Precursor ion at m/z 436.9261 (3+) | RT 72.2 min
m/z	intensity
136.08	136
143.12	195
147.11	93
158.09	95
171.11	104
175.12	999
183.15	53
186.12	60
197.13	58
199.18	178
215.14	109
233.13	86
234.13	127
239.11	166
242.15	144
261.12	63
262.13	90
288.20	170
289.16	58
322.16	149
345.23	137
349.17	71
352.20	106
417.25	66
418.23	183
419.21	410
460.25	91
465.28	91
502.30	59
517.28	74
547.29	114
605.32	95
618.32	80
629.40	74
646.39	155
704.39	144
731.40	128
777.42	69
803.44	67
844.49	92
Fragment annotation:
y1 175.12
a2 199.18
y2 288.20
y3 345.23
y7 731.40
y5 547.29
internal ITH 352.20
y1-NH3 158.09
y8 844.49
y4 460.25
b4 465.28
y6 618.32
Likeliest peptide: LITHILASN[+0.9840]GLR
ID confidence: 98%
Molecular formula: C58H101N17O17
Error: +0.3 ppm
Bonds covered: 8 of 11
Source protein: Cyanophycin synthetase (cphA1, Q1LQI7)
Organism: Cupriavidus metallidurans
Measured neutral mass: 1307.756 Da
Order not shown by the fragments: L1-H4

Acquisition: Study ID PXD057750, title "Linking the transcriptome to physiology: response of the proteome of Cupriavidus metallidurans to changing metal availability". The sample was sourced from Cupriavidus metallidurans CH34. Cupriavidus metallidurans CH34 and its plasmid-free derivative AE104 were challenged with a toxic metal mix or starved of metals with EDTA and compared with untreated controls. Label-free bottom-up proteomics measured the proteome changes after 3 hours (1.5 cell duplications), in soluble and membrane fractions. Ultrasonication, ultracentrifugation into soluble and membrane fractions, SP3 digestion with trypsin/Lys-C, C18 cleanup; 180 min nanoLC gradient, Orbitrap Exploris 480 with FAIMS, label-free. Enzymatic digestion was performed using trypsin. Measured on Orbitrap Exploris 480 (HCD).